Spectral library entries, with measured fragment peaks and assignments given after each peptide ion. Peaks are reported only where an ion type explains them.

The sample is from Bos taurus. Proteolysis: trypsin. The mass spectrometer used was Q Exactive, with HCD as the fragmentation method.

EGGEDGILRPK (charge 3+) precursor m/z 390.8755
• 147.11 → 1.00 [y1]
• 159.08 → 0.18 [a2]
• 169.06 → 0.41 [b2-H2O]
• 187.07 → 0.27 [b2]
• 226.08 → 0.18 [b3-H2O]
• 244.17 → 0.28 [y2]
• 342.23 → 0.30 [y6++]
• 399.75 → 0.31 [y7++]
• 455.26 → 0.30 [y8-H2O++]
• 483.77 → 0.10 [y9-H2O++]
• 492.78 → 0.14 [y9++]
• 504.25 → 0.10 [b10-NH3++]
• 512.28 → 0.11 [y10-H2O++]
• 513.35 → 0.96 [y4]
• 521.29 → 0.11 [y10++]
• 683.46 → 0.17 [y6]
Chance of being right: 99%

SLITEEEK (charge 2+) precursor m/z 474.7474
• 147.11 → 0.19 [y1]
• 173.13 → 1.00 [a2]
• 201.12 → 0.26 [b2]
• 258.14 → 0.14 [y2-H2O]
• 276.16 → 0.12 [y2]
• 387.19 → 0.06 [y3-H2O]
• 405.20 → 0.04 [y3]
• 534.25 → 0.03 [y4]
• 635.29 → 0.23 [y5]
Chance of being right: 99%

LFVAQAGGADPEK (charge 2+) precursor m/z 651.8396
• 147.11 → 0.25 [y1]
• 233.17 → 0.63 [a2]
• 244.09 → 0.09 [internal GAD]
• 258.15 → 0.08 [y2-H2O]
• 261.16 → 1.00 [b2]
• 276.16 → 0.05 [y2]
• 299.17 → 0.09 [internal VAQ]
• 318.18 → 0.06 [internal FVA]
• 360.23 → 0.21 [b3]
• 373.21 → 0.50 [y3]
• 427.71 → 0.06 [y9-H2O++]
• 431.27 → 0.07 [b4]
• 488.24 → 0.07 [y4]
• 616.30 → 0.10 [y6]
• 673.32 → 0.43 [y7]
• 744.35 → 0.44 [y8]
• 797.44 → 0.09 [b9-H2O]
• 855.39 → 0.18 [y9-NH3]
• 872.41 → 0.23 [y9]
• 943.45 → 0.52 [y10]
• 1042.51 → 0.38 [y11]
• 1172.55 → 0.05 [y12-NH3]
Chance of being right: 99%

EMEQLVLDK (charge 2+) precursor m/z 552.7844
• 147.11 → 0.71 [y1]
• 233.10 → 0.37 [a2]
• 243.08 → 0.25 [b2-H2O]
• 261.09 → 0.16 [b2]
• 262.14 → 0.76 [y2]
• 341.22 → 0.09 [internal QLV]
• 372.12 → 0.30 [b3-H2O]
• 375.22 → 1.00 [y3]
• 389.15 → 0.17 [internal MEQ]
• 474.29 → 0.87 [y4]
• 500.18 → 0.56 [b4-H2O]
• 587.38 → 0.63 [y5]
• 613.26 → 0.25 [b5-H2O]
• 698.40 → 0.24 [y6-NH3]
• 715.43 → 0.41 [y6]
• 826.46 → 0.16 [y7-H2O]
• 844.48 → 0.65 [y7]
Chance of being right: 99%